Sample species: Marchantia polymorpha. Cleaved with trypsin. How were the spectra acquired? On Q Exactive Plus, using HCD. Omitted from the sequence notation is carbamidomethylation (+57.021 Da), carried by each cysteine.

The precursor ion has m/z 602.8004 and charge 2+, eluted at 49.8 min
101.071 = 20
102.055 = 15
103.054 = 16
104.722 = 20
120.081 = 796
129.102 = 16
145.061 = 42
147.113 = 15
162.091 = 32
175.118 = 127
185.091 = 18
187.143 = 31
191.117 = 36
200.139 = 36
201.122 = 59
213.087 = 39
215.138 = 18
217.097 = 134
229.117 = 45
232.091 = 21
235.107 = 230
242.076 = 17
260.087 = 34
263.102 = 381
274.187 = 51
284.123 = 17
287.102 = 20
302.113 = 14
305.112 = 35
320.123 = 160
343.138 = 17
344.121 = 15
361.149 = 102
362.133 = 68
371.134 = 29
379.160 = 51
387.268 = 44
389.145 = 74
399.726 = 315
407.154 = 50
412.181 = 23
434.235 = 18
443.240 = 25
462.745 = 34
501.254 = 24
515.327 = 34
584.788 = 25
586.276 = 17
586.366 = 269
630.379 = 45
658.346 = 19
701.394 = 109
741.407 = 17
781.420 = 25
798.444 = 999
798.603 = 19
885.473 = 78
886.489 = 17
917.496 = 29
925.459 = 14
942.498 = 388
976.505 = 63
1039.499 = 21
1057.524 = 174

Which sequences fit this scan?
FDGSPDAQIVR
Estimated probability: 99%

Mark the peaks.
798.444 [y7]; 120.081 [Imm-F]; 942.498 [y9]; 263.102 [b2]; 399.726 [y7 2+]; 586.366 [y5]; 235.107 [a2]; 1057.524 [y10]; 320.123 [b3]; 175.118 [y1]; 701.394 [y6]; 885.473 [y8]; 389.145 [b4-H2O]; 274.187 [y2]; 379.160 [a4]; 407.154 [b4]; 387.268 [y3]; 145.061 [internal GS]; 213.087 [internal PD]; 260.087 [internal DGS]; 515.327 [y4]; 462.745 [y9-H2O 2+]; 443.240 [y8 2+]; 781.420 [y7-NH3]; 412.181 [internal PDAQ]; 101.071 [Imm-Q]; 185.091 [internal SP]; 434.235 [y8-H2O 2+]; 242.076 [internal DGS-H2O]; 284.123 [internal PDA]; 302.113 [b3-H2O]

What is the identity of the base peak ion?
m/z 798.444, ion y7, the last 7 residues (PDAQIVR), charge 1+.

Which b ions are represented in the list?
b2, b3 and b4.